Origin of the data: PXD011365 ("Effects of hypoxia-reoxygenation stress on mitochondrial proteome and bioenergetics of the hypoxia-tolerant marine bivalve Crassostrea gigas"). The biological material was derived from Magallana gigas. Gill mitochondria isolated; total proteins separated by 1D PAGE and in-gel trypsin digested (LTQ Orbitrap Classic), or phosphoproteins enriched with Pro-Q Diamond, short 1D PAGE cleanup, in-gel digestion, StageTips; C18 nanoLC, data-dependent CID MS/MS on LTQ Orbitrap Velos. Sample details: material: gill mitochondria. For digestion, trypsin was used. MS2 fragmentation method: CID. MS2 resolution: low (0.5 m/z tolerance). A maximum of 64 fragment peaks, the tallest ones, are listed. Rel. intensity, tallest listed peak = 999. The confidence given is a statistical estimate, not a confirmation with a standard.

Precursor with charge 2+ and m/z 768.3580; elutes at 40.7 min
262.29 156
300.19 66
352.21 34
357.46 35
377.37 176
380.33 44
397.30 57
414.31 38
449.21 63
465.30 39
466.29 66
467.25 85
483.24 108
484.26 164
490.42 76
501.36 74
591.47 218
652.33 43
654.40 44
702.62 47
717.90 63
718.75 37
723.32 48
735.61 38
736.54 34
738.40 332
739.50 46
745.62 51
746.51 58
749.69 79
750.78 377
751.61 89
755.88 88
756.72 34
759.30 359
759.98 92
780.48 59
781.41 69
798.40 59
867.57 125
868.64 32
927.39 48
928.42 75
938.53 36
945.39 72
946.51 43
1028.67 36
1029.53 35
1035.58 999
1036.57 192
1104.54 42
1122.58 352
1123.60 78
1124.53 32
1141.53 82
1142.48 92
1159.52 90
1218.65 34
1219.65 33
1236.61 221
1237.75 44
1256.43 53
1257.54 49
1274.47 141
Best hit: GGNANSPAEFTIDSR
Reliability: firm
Modifications: none; Calculated mass: 1534.7012 Da; Share of listed intensity explained: 74%; Cleavages seen: 11 of 14; Neutral mass: 1534.701 Da
Labelled peaks:
262.29 156 y(2)
300.19 66 b(4)
352.21 34 unknown
357.46 35 unknown
377.37 176 y(3)
380.33 44 unknown
397.30 57 b(5)-NH3
414.31 38 b(5)
449.21 63 unknown
465.30 39 unknown
466.29 66 unknown
467.25 85 unknown
483.24 108 b(6)-H2O
484.26 164 b(6)-NH3
490.42 76 y(4)
501.36 74 b(6)
591.47 218 y(5)
652.33 43 b(8)-NH3
654.40 44 y(12)(2+)
702.62 47 unknown
717.90 63 unknown
718.75 37 unknown
723.32 48 unknown
735.61 38 unknown
736.54 34 unknown
738.40 332 y(6)
739.50 46 y(6) M+1
745.62 51 unknown
746.51 58 unknown
749.69 79 unknown
750.78 377 unknown
751.61 89 unknown
755.88 88 unknown
756.72 34 unknown
759.30 359 p-H2O(2+)
759.98 92 unknown
780.48 59 b(9)-H2O
781.41 69 b(9)-NH3
798.40 59 b(9)
867.57 125 y(7)
868.64 32 y(7) M+1
927.39 48 b(10)-H2O
928.42 75 b(10)-NH3
938.53 36 y(8)
945.39 72 b(10)
946.51 43 b(10) M+1
1028.67 36 unknown
1029.53 35 unknown
1035.58 999 y(9)
1036.57 192 y(9) M+1
1104.54 42 y(10)-H2O
1122.58 352 y(10)
1123.60 78 y(10) M+1
1124.53 32 unknown
1141.53 82 b(12)-H2O
1142.48 92 b(12)-NH3
1159.52 90 b(12)
1218.65 34 y(11)-H2O
1219.65 33 unknown
1236.61 221 y(11)
1237.75 44 y(11) M+1
1256.43 53 unknown
1257.54 49 unknown
1274.47 141 b(13)